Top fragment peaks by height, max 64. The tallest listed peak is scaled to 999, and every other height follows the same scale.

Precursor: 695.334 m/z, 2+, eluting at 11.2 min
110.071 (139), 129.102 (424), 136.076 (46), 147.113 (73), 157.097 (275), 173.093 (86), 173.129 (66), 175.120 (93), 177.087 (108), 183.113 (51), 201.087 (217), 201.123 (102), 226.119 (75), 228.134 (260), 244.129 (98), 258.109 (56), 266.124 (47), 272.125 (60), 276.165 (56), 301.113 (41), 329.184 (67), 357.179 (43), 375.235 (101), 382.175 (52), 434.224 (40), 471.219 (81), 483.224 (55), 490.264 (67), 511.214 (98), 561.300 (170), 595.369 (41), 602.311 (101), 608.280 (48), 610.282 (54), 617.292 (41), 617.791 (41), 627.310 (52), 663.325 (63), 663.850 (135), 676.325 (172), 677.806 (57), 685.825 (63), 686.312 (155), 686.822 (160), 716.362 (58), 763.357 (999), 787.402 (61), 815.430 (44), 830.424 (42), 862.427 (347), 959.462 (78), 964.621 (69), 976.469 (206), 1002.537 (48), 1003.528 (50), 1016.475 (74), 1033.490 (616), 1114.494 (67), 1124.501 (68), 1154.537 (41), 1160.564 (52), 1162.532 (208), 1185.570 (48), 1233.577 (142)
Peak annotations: 175.120: y1, 276.165: y2, 375.235: y3, 490.264: y4, 561.300: y5, 676.325: y6, 763.357: y7, 862.427: y8, 976.469: y9, 1033.490: y10, 1162.532: y11, 1233.577: y12, 617.292: y12++, 157.097: b2, 228.134: b3, 357.179: b4, 627.310: b7, 1114.494: b12, 608.280: y12-H2O++, 511.214: b6-NH3, 610.282: b7-NH3, 129.102: a2, 329.184: a4, 686.822: parent-NH3++, 173.093: internal AE-CO, 173.129: internal VT-CO, 183.113: internal VT-H2O, 201.087: internal AE, 201.123: internal VT, 258.109: internal AEG, 301.113: internal EGN, 617.791: y12++ isotope
Assignment: GVAEGNVSDADVTR, 0.99
Molecular formula: C55H92N18O24
Calculated monoisotopic mass: 1388.6532 Da
Backbone bonds with an ion: 12 of 13
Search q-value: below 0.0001
Observed mass: 1388.653 Da
Residues whose order the peaks leave open: G1-V2

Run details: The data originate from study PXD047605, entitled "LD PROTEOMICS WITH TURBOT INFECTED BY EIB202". Sample species: Scophthalmus maximus. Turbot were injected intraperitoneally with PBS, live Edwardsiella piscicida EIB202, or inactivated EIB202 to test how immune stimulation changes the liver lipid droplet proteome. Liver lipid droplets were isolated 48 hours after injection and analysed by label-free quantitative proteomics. Sample details: material: liver lipid droplets; time: 48 hours post-injection; treatment: PBS injection (control). Protein digestion was performed with trypsin. Setup: Q Exactive HF, HCD.